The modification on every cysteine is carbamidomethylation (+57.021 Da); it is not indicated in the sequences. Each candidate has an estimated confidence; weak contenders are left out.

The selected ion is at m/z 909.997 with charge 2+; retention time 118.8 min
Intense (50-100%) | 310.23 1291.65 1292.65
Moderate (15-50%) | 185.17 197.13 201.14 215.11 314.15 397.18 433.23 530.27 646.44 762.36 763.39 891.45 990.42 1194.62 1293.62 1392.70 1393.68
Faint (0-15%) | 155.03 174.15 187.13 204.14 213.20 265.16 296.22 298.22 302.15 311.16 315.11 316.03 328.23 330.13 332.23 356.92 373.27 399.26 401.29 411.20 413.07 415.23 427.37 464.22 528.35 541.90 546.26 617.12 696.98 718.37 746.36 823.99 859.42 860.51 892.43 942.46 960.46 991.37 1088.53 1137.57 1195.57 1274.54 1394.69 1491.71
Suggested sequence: ITLVTPGFVESELTQGK
Confidence: 75%
Competing matches: ITLVTPGFVESEITQGK, 25%
Measured neutral mass: 1817.979 Da
Explained peaks under the best match:
187.13	a2 or y2-NH3
197.13	b2-H2O
204.14	y2
215.11	b2
310.23	b3-H2O
314.15	y3-H2O
328.23	b3
332.23	y3
399.26	a4
415.23	y4-H2O
427.37	b4
433.23	y4
528.35	b5
546.26	y5
646.44	y12(2+)
696.98	y13(2+)
746.36	y14(2+)
762.36	y7
891.45	y8
892.43	y8 13C
990.42	y9
991.37	y9 13C
1137.57	y10
1194.62	y11
1195.57	y11 13C
1274.54	y12-NH3
1291.65	y12
1292.65	y12 13C
1392.70	y13
1393.68	y13 13C
1491.71	y14

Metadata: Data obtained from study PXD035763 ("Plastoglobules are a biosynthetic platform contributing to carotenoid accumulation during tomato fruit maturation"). This sample is of Solanum lycopersicum origin. The sample: strain: Micro-Tom; material: fruit plastoglobules. The proteins had been digested by trypsin. The spectra were recorded on Orbitrap Exploris 480. The fragment scans are low resolution (about ±0.5 m/z).